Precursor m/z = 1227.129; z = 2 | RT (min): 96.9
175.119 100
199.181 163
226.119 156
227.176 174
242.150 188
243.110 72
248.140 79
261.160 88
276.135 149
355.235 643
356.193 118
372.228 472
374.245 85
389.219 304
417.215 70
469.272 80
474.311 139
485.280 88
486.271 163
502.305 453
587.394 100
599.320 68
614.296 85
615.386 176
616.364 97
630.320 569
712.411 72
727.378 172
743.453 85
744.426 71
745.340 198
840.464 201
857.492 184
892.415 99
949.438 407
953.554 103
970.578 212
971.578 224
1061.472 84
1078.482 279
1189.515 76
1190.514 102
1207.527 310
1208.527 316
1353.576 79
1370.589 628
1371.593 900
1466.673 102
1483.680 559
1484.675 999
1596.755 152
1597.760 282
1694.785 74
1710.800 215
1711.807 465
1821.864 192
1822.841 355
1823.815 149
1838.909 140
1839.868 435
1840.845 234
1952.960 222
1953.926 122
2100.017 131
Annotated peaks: a2 = 199.181 | internal PQ = 226.119 | b2 = 227.176 | internal LQ = 242.150 | internal QN = 243.110 | internal QF-CO = 248.140 | internal FI = 261.160 | internal QF = 276.135 | b3 = 355.235 | internal IQN = 356.193 | y3 = 372.228 | internal LQF = 389.219 | a4 = 474.311 | b4-NH3 = 485.280 | y4 = 486.271 | b4 = 502.305 | a5 = 587.394 | b5 = 615.386 | y6 = 630.320 | b6 = 743.453 | y7 = 745.340 | b7-NH3 = 840.464 | b7 = 857.492 | y8 = 892.415 | y9 = 949.438 | b8-NH3 = 953.554 | b8 = 970.578 | b8 iso1 = 971.578 | y10-NH3 = 1061.472 | y10 = 1078.482 | y11-H2O = 1189.515 | y11-NH3 = 1190.514 | y11 = 1207.527 | y11 iso1 = 1208.527 | y12-NH3 = 1353.576 | y12 = 1370.589 | y12 iso1 = 1371.593 | y13 = 1483.680 | y13 iso1 = 1484.675 | y14 = 1596.755 | y14 iso1 = 1597.760 | y15 = 1710.800 | y16-NH3 = 1821.864
Likeliest peptide: LLQFIQNIIYEEGFDGSNPQK (prob. 0.99)
PTMs: none
Chemical formula: C112H169N27O35
Calculated monoisotopic mass: 2452.2274 Da
Share of listed intensity explained: 77%
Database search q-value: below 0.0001
Protein match: Elongator complex protein 4 (ELP4, Q96EB1)
Position in protein: 227-247
Species: Homo sapiens
Precursor neutral mass: 2452.243 Da

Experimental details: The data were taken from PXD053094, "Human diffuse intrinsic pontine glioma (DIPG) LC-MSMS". The sample was prepared from Homo sapiens. The sample: material: anti-Flag immunoprecipitate from whole-cell lysate; extract: Flag affinity pull-down, SDS-PAGE gel bands. Proteins were digested with trypsin. The instrument in this experiment was Q Exactive HF; ions were fragmented by HCD.